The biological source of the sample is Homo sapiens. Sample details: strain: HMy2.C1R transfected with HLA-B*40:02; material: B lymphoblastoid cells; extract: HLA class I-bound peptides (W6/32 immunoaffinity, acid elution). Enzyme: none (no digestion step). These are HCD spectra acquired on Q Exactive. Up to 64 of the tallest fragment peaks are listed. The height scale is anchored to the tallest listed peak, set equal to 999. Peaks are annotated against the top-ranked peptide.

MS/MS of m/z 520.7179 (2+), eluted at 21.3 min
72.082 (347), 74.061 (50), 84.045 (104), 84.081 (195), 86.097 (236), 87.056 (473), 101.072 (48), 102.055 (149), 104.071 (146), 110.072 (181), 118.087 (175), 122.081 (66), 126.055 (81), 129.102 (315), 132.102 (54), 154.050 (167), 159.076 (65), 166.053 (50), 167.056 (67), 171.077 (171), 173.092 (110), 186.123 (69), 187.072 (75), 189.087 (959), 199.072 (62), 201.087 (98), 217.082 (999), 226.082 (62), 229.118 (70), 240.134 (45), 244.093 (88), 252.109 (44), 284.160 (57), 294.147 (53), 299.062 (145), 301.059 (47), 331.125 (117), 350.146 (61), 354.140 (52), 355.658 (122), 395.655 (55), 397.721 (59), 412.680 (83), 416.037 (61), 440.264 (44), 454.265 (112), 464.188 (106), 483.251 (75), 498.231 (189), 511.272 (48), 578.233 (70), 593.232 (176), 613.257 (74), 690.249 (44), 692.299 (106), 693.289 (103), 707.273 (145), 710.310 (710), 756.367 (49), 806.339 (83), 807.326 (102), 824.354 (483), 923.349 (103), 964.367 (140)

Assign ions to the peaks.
{"imm. V": 72.082, "imm. E-18": 84.045, "imm. N": 87.056, "imm. E": 102.055, "imm. H": 110.072, "y1": 118.087, "a2": 189.087, "b2-18": 199.072, "b2": 217.082, "int(EN-18)": 226.082, "y2-18": 229.118, "int(EN)": 244.093, "int(HN)": 252.109, "b3": 331.125, "int(PDH)": 350.146, "y6^2+": 355.658, "y7^2+": 412.680, "int(NPDH)": 464.188, "y4": 498.231, "int(PDHNE)": 593.232, "y5": 613.257, "y6-18": 692.299, "y6-17": 693.289, "y6": 710.310, "y7-18": 806.339, "y7-17": 807.326, "y7": 824.354, "b8": 923.349}

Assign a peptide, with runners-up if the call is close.
- SENPDHNEV, secure

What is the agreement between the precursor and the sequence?
The calculated value is m/z 520.7176, and the resulting error is +0.6 ppm.

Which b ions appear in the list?
b2, b3 and b8.

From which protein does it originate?
Testis-specific Y-encoded-like protein 2 (TSPYL2, Q9H2G4), residues 479 to 487.

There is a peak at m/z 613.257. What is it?
The identity of the m/z 613.257 peak is y5: the last 5 residues (DHNEV), charge 1+.